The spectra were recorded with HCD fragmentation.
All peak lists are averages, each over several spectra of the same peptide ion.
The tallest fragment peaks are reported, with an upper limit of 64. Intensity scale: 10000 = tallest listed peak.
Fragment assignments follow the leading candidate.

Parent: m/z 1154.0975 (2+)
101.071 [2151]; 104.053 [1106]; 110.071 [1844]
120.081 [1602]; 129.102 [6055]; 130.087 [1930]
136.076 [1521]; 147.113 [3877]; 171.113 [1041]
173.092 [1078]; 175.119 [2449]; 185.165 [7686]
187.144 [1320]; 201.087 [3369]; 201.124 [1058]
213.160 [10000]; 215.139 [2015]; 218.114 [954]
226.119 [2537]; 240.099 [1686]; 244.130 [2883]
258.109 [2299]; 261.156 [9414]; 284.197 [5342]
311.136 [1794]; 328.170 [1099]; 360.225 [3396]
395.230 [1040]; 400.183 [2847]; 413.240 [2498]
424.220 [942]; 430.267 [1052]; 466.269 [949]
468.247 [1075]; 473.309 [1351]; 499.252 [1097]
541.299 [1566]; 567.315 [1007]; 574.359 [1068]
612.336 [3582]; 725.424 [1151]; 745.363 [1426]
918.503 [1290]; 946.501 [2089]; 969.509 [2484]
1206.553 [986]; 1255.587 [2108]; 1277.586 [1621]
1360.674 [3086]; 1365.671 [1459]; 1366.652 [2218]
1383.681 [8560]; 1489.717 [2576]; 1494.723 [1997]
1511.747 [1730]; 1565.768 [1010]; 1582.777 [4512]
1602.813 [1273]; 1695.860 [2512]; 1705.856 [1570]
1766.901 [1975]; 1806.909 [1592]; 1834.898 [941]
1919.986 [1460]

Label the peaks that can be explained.
y1 (147.11), y2 (261.16), y3 (360.23), y4 (473.31), y5 (574.36), y12 (1383.68), y13 (1511.75), y14 (1582.78), y15 (1695.86), y16 (1766.90), b2 (213.16), b3 (284.20), b4 (413.24), b5 (541.30), b6 (612.34), b7 (725.42), b13 (1360.67), b14 (1489.72), b15 (1602.81), b17 (1834.90), y1-H2O (129.10), y1-NH3 (130.09), y2-NH3 (244.13), y12-H2O (1365.67), y12-NH3 (1366.65), y13-NH3 (1494.72), b4-H2O (395.23), a2 (185.17), a17 (1806.91), AE-CO internal (173.09), TL-CO internal (187.14), AE internal (201.09), TL internal (215.14), QP internal (226.12), EQ-H2O internal (240.10), EQ internal (258.11), AEQA internal (400.18), imm Q (101.07), imm M (104.05)

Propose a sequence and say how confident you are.
VLAEQALAQPTTDELMTLVNK + a sodium ion in place of a proton (+21.982 Da) (site open) 0.99

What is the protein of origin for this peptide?
Phosphoenolpyruvate-protein phosphotransferase (ptsI, P08839), residues 547 to 567.